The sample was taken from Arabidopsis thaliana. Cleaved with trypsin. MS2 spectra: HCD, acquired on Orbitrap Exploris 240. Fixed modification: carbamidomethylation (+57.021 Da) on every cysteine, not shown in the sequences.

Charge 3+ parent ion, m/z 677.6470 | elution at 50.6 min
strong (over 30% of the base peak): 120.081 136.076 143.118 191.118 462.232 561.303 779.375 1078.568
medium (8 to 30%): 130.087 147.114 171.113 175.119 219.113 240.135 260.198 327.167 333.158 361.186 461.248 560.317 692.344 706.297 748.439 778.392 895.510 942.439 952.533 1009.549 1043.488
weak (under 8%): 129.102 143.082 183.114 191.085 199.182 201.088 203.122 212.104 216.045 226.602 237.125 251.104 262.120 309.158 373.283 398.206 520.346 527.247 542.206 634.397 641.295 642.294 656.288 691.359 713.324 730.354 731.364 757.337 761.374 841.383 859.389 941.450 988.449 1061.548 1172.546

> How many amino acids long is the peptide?
18 residues.

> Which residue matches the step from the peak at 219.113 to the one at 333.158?
Observed 114.045, residue mass 114.043, matched to asparagine (N).

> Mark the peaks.
175.119 (y1 +R); 361.186 (y3 +AN[Deamidated]); 462.232 (y4 +T); 561.303 (y5 +V); 692.344 (y6 +M); 779.375 (y7 +S); 942.439 (y8 +Y); 1043.488 (y9 +T); 1172.546 (y10 +E); 219.113 (b2 +AF); 333.158 (b3 +N); 730.354 (b7); 859.389 (b8 +E); 988.449 (b9 +E); 761.374 (y7-H2O); 642.294 (b6-NH3); 713.324 (b7-NH3); 841.383 (b8-H2O); 191.118 (a2); 201.088 (int(AE)); 212.104 (int(NP)); 251.104 (int(YS)); 262.120 (int(FN)); 309.158 (int(PTQ-H2O)); 327.167 (int(PTQ)); 398.206 (int(PTQA)); 527.247 (int(PTQAE)); 656.288 (int(PTQAEE)); 120.081 (F immonium); 136.076 (Y immonium)

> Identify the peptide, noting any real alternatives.
AFNPTQAEETYSMVTAN[Deamidated]R, probability 98%

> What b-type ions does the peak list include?
b2, b3, b7, b8 and b9.

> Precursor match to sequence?
We calculate m/z 677.6423, so the error is +6.9 ppm.

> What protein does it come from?
Photosystem II D2 protein (psbD, P56761), residues 235 to 252.